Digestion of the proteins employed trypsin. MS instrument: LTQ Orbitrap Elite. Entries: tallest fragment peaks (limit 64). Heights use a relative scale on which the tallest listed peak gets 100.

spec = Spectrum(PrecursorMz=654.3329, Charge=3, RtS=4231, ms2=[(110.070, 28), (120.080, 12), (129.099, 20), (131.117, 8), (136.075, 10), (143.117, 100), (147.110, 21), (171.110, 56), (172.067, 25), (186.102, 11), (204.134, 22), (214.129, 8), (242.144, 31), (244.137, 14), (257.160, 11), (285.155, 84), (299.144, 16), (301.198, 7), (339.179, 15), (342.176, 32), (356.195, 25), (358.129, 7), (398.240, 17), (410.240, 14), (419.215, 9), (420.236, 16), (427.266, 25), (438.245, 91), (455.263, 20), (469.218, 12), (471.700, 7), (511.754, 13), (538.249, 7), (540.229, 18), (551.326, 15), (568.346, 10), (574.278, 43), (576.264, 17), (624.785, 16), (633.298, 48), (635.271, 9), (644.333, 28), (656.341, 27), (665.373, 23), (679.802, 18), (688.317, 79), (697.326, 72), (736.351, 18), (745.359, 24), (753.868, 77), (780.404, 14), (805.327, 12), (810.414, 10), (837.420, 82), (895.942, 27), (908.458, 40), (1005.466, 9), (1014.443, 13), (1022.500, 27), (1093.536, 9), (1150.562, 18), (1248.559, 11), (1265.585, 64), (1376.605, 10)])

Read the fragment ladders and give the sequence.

Neutral precursor mass: 1959.977 Da, from m/z 654.3329 at charge 3+.

y fragments, read from the C-terminus, starting with one water and one proton (19.018):
y2 204.134: +185.116 = possibly G + K (order not shown)
y4 438.245: +234.111 = possibly A + Y, or F + S, or H + P (order not shown)
y5 551.326: +113.081 = L/I
y6 665.373: +114.047 = N
y7 780.404: +115.031 = D
y8 837.420: +57.016 = G
y9 908.458: +71.038 = A
y10 1022.500: +114.042 = N
y11 1093.536: +71.036 = A
y12 1150.562: +57.026 = G
y13 1265.585: +115.023 = perhaps D
Going from the last y ion to the whole peptide (MH+): 695.40 = an unread stretch

Reading from the N-terminal end, the b series starts at a proton (1.007):
b2 171.110: +170.103 = possibly A + V, or G + L/I (order not shown)
b3 285.155: +114.045 = N
b4 342.176: +57.021 = G
b5 455.263: +113.087 = L/I
b6 568.346: +113.083 = L/I

Given the precursor mass, the b ion at 568.346 and the y ion at 1265.585 break bonds that are 128.06 apart: Q

Putting the steps together: [170.103]NGLLQ[115.023]GANAGDNL[234.111][185.116]. This is not a full sequence. Leu and Ile weigh the same, so both are written L.

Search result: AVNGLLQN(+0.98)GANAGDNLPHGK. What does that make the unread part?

170.103 Da is AV, whose residues add up to 170.106.
115.023 Da is N(+0.98), whose residues add up to 115.027.
234.111 Da is PH, whose residues add up to 234.112.
185.116 Da is GK, whose residues add up to 185.116.
The peptide's calculated mass is 1959.976 Da.

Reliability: very strong, 98%
What each peak is: 143.117 (a2) | 438.245 (y4) | 285.155 (b3) | 837.420 (y8) | 688.317 (y14-H2O++) | 753.868 (y15++) | 697.326 (y14++) | 1265.585 (y13) | 171.110 (b2) | 633.298 (y13++) | 908.458 (y9) | 342.176 (b4) | 110.070 (imm(H)) | 895.942 (y18++) | 1022.500 (y10) | 427.266 (a5) | 745.359 (y15-NH3++) | 665.373 (y6) | 204.134 (y2) | 455.263 (b5) | 1150.562 (y12) | 398.240 (int(NGLL)) | 420.236 (y4-H2O) | 624.785 (y13-NH3++) | 551.326 (y5) | 780.404 (y7) | 511.754 (y10++) | 257.160 (a3) | 1248.559 (y13-NH3) | 810.414 (y16++) | 568.346 (b6) | 1093.536 (y11) | 1005.466 (y10-NH3) | 419.215 (y8++)